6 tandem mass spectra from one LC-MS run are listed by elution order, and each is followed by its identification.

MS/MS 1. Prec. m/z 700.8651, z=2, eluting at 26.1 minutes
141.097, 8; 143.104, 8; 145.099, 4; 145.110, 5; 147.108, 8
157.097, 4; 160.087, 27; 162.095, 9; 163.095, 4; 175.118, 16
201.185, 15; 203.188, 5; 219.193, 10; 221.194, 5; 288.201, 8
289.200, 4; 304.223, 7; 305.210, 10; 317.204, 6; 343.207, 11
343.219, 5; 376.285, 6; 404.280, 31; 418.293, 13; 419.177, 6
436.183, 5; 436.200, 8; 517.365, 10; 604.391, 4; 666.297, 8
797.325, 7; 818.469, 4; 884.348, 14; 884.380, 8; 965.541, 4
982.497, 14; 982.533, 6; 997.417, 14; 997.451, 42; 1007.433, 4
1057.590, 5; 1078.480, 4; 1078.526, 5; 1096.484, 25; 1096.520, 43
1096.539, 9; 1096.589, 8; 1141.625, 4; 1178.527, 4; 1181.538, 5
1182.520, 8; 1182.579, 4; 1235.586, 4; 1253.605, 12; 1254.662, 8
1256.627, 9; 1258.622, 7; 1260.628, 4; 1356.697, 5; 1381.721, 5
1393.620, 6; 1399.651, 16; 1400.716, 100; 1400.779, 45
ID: [+304.2054]-VLSMTETC[+57.0215]R [probable]
Mods: an iTRAQ 8-plex tag on the N-terminus and carbamidomethylation on C8; Theoretical neutral mass: 1399.7106 Da; Error: +3.6 ppm; Bond coverage: 6 of 8; Order not shown by the fragments: T5-E6, T7-C8
Interpreted peaks: y1 175.118, y3 436.200, y5 666.297, y6 797.325, y7 884.348, y8 997.451, b1 404.280, b2 517.365, b3 604.391, b6 965.541, y3-NH3 419.177, b5-H2O 818.469, a1 376.285, parent 1400.716, intact tag 305.210

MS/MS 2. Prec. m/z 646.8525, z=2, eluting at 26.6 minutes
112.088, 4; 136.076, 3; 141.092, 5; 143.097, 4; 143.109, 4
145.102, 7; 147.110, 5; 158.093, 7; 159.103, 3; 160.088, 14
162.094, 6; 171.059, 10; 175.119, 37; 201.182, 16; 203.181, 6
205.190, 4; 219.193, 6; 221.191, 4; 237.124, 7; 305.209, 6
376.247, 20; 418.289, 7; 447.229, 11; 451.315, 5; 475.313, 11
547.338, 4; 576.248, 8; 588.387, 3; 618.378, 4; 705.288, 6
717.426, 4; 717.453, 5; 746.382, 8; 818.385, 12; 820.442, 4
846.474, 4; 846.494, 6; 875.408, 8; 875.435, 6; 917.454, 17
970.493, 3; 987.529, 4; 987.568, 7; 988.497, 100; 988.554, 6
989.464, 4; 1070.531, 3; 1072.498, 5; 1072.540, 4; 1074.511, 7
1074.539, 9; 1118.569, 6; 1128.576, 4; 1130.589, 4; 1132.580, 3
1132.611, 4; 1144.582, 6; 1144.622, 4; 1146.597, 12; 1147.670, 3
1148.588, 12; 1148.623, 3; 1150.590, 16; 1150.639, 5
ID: [+304.2054]-LEALDANSR [confident]
Mods: an iTRAQ 8-plex tag on the N-terminus; Theoretical neutral mass: 1291.7039 Da; Error: -10.4 ppm; Bond coverage: 5 of 8; Protein's organism: Mus musculus; Order not shown by the fragments: L4-D5, A6-S8
Interpreted peaks: y1 175.119, y4 447.229, y7 746.382, y8 875.435, b1 418.289, b2 547.338, b3 618.378, b5 846.494, y1-NH3 158.093, immonium R-NH3 112.088

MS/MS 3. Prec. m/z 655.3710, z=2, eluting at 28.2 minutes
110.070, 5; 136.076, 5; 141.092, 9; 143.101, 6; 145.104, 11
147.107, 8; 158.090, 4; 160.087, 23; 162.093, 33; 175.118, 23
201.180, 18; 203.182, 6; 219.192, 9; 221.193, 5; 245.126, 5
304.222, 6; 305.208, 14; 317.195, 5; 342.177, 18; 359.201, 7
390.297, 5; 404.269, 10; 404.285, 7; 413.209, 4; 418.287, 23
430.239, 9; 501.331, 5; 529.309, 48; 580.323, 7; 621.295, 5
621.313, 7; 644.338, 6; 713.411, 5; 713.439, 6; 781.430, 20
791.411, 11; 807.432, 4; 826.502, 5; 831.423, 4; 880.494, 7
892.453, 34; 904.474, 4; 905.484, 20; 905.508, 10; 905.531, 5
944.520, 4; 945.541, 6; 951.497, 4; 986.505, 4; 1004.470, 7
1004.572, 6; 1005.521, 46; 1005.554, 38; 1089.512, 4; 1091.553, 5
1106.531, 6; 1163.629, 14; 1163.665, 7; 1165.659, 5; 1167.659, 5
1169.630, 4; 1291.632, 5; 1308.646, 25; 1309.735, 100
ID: [+304.2054]-ITFDVAPSR [confident]
Mods: an iTRAQ 8-plex tag on the N-terminus; Theoretical neutral mass: 1308.7345 Da; Error: -5.3 ppm; Bond coverage: 7 of 8; Protein's organism: Mus musculus; Order not shown by the fragments: P7-S8
Interpreted peaks: y1 175.118, y3 359.201, y4 430.239, y5 529.309, y6 644.338, y7 791.411, y8 892.453, b4 781.430, b5 880.494, y1-NH3 158.090, y2-NH3 245.126, y3-NH3 342.177, y4-NH3 413.209, b2-H2O 501.331, a1 390.297, parent 1309.735

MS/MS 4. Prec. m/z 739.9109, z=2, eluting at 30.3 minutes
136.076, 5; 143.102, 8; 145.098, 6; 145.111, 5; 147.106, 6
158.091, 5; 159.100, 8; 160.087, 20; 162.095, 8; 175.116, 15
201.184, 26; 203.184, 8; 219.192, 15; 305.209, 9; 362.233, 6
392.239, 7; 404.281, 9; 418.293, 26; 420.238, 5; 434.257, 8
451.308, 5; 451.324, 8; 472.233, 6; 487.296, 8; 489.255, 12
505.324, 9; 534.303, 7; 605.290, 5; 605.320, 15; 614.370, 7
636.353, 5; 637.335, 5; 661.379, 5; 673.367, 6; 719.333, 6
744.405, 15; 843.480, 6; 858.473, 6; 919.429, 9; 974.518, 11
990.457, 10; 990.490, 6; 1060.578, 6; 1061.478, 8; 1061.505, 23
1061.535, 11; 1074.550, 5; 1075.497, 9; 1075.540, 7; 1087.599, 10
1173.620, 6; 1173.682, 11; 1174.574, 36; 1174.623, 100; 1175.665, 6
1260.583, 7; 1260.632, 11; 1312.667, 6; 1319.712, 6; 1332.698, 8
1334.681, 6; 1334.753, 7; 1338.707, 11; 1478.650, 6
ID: [+304.2054]-SIMVAGELGAAR [probable]
Mods: an iTRAQ 8-plex tag on the N-terminus; Theoretical neutral mass: 1477.8230 Da; Error: -10.6 ppm; Bond coverage: 7 of 11; Protein's organism: Mus musculus; Order not shown by the fragments: G6-E7, L8-A11
Interpreted peaks: y1 175.116, y5 487.296, y7 673.367, y8 744.405, y9 843.480, y10 974.518, y11 1087.599, b1 392.239, b2 505.324, y1-NH3 158.091

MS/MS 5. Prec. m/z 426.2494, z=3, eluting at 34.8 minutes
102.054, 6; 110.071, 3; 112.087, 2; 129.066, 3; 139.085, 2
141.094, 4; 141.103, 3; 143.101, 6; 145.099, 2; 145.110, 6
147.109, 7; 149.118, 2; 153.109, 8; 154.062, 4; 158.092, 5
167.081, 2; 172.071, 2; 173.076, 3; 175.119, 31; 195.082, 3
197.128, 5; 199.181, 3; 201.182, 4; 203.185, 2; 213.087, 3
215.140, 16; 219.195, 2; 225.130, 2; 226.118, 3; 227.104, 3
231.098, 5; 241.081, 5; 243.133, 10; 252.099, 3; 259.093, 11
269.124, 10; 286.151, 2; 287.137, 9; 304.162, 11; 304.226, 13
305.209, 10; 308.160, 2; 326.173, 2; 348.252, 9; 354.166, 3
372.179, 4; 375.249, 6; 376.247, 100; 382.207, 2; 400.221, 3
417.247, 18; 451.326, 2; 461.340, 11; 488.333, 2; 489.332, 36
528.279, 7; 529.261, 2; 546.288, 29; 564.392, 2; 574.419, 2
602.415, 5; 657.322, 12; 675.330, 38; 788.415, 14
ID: [+304.2054]-ALLEEIER [probable]
Mods: an iTRAQ 8-plex tag on the N-terminus; Theoretical neutral mass: 1275.7341 Da; Error: -6.1 ppm; Bond coverage: 7 of 7; Order not shown by the fragments: none
Interpreted peaks: y1 175.119, y2 304.162, y3 417.247, y4 546.288, y5 675.330, y6 788.415, b1 376.247, b2 489.332, b3 602.415, y1-NH3 158.092, y2-H2O 286.151, y2-NH3 287.137, y3-NH3 400.221, y4-H2O 528.279, y4-NH3 529.261, y5-H2O 657.322, a1 348.252, a2 461.340, a3 574.419, int. LE-CO 215.140, int. EE-CO 231.098, int. EE-H2O 241.081, int. LE 243.133, int. EE 259.093, int. LEE-H2O 354.166, int. LEE 372.179, immonium E 102.054, immonium R-NH3 112.087

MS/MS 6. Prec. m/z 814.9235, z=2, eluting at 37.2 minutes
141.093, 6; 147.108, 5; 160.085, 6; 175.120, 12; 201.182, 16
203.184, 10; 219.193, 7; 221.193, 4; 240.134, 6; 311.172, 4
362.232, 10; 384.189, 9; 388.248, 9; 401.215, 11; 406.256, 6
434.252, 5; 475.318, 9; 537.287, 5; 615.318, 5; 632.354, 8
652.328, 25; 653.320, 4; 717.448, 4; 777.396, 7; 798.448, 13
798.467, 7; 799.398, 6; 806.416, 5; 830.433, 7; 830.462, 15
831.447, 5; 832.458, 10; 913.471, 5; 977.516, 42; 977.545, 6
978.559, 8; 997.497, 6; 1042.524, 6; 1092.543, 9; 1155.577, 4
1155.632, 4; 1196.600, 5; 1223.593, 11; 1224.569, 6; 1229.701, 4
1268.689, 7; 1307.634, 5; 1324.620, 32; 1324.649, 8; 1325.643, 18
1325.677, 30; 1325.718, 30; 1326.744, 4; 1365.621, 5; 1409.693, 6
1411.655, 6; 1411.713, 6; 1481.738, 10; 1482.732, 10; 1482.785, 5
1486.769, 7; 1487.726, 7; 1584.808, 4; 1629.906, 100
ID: [+304.2054]-TMDFPTPAAAFR [confident]
Mods: an iTRAQ 8-plex tag on the N-terminus; Theoretical neutral mass: 1627.8335 Da; Error: -0.7 ppm; Bond coverage: 6 of 11; Protein's organism: Mus musculus; Order not shown by the fragments: P5-T6, P7-F11
Interpreted peaks: y1 175.120, y6 632.354, y8 830.462, y9 977.516, y10 1092.543, y11 1223.593, b1 406.256, b3 652.328, b4 799.398, b6 997.497, y6-NH3 615.318, parent-NH3 2+ 806.416, int. PAA 240.134, int. PAAA 311.172

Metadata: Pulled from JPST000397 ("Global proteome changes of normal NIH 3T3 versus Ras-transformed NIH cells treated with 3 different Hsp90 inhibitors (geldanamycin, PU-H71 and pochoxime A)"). Sample: Mus musculus. Recorded for this sample: material: cultured fibroblast cells; time: 24 h treatment; medium: DMEM with 10% fetal bovine serum; mixed in run: normal NIH-3T3 and Ras-transformed NIH-3T3 cells treated with vehicle (DMSO), geldanamycin, PU-H71 or pochoxime A. The enzyme used for digestion was trypsin. MS instrument: TripleTOF 5600.